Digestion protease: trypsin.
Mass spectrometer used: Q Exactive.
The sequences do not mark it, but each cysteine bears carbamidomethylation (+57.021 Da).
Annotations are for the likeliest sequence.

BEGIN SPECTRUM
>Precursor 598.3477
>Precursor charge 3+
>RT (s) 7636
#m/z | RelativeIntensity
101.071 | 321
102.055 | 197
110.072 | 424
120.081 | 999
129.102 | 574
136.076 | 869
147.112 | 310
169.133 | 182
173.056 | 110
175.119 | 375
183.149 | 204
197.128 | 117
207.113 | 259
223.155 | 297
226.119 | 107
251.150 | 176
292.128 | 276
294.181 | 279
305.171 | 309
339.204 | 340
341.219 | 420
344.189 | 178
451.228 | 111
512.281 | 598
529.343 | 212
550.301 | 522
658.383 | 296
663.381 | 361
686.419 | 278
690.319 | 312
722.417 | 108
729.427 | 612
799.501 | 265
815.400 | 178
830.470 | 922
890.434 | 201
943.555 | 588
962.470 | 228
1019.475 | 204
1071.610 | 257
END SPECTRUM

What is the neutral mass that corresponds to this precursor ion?
By the relation M = (m/z − 1.00728) × 3, M is 1792.021 Da.

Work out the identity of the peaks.
175.119 = y1 +R, 529.343 = y4 +QIL, 658.383 = y5 +E, 729.427 = y6 +A, 830.470 = y7 +T, 943.555 = y8 +I, 1071.610 = y9 +Q, 344.189 = b3 +NKT, 512.281 = b5 +PA, 305.171 = b6++ +P, 722.417 = b7 +I, 226.119 = b2-NH3, 339.204 = int(PIQ), 101.071 = Q immonium, 102.055 = E immonium

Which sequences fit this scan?
NKTPAPIQITAEQILR - near certain

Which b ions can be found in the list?
b3, b5, b6 and b7.

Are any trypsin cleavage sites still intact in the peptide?
Missed cleavage count: 1; located after K2.

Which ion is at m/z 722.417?
mz=722.417; ion=b7; description=the first 7 residues (NKTPAPI), charge 1+